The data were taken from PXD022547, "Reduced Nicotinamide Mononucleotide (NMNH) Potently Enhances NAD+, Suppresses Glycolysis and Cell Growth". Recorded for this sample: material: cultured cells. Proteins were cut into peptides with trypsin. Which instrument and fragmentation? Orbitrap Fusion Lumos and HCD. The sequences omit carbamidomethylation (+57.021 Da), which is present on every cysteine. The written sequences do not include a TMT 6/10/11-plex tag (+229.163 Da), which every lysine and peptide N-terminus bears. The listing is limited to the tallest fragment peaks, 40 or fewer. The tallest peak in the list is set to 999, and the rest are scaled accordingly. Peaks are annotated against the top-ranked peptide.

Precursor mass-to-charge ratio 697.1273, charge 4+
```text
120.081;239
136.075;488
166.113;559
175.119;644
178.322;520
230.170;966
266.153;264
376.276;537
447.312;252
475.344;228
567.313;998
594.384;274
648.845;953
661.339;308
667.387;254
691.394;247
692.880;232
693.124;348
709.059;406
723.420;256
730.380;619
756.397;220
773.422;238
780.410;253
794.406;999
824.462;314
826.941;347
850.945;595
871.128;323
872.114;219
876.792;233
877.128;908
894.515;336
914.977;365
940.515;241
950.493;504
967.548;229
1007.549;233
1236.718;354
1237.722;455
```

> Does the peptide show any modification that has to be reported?
None.

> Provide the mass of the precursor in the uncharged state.
Neutral mass: 2784.480 Da; formula: (m/z − 1.00728) × 4.

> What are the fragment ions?
794.406 b9 2+, 567.313 b6 2+, 230.170 tag ion, 648.845 b7 2+, 175.119 y1, 730.380 b8 2+, 850.945 b10 2+, 166.113 y2 2+, 950.493 b12 2+, 136.075 imm. Y, 709.059 y15 3+, 914.977 b11 2+, 826.941 y13 2+, 871.128 b18 3+, 661.339 b4, 266.153 y4 2+, 940.515 y8-NH3, 773.422 y6, 756.397 y6-NH3

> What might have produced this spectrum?
SQTDKDYYQLQAILEAERR
Posterior probability: 0.99